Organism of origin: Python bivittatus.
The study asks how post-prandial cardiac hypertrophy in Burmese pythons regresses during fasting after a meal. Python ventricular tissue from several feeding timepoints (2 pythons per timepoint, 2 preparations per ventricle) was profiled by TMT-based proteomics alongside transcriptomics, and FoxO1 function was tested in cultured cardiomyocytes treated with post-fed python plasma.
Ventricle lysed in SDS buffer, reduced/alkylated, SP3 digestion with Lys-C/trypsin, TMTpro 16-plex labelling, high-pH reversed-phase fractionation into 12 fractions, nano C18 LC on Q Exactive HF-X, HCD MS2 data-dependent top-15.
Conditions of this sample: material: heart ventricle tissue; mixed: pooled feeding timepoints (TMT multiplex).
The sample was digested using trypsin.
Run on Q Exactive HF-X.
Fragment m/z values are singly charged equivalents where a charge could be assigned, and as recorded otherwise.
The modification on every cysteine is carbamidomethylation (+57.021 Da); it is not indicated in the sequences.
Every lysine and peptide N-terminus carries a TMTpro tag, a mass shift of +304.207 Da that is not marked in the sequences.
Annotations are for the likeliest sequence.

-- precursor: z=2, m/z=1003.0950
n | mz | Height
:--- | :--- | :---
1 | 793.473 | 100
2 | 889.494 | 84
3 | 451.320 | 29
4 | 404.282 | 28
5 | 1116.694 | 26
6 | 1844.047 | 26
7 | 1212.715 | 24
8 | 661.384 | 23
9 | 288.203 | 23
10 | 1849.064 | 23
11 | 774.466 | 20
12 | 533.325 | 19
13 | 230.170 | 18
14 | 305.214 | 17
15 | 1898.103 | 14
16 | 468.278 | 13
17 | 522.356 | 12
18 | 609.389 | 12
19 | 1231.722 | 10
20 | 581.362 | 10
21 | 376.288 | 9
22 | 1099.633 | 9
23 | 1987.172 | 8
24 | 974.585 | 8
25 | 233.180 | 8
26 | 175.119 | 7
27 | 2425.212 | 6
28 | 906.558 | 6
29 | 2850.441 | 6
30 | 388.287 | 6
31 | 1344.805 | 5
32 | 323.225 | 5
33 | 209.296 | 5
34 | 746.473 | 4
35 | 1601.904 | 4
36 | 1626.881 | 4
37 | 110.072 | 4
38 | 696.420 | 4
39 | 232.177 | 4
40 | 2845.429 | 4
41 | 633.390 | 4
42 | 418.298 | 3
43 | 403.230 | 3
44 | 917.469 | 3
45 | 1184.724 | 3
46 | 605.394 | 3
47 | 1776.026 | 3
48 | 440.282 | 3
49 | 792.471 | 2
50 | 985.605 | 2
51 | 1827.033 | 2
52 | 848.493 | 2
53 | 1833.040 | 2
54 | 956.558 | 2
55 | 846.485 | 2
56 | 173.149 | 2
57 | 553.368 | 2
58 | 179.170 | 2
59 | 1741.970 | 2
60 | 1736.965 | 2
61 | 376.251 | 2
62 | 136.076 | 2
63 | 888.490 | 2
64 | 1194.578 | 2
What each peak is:
451.320	y1 +K
522.356	y2 +A
609.389	y3 +S
696.420	y4 +S
793.473	y5 +P
906.558	y6 +L
1116.694	y8 +LP
1231.722	y9 +D
1344.805	y10 +L
1601.904	y12 +EQ
404.282	b1 +V
533.325	b2 +E
661.384	b3 +Q
774.466	b4 +L
889.494	b5 +D
1099.633	b7 +LP
1212.715	b8 +L
985.605	y7-H2O
376.288	a1
633.390	a3
746.473	a4
1184.724	a8
305.214	whole tag
Proposed peptide: VEQLDLPLPSSAK
Assignment confidence: very strong
Mods: only the fixed ones
Calculated monoisotopic mass: 2004.1752 Da
Mass error: +0.1 ppm
Bond coverage: 11 of 12
Protein match: Protein VAC14 homolog isoform X1 (LOC103054453, A0A9F5N0Q7)
Residues: 414-426
Species: Python bivittatus
Order taken from the database: L6-P7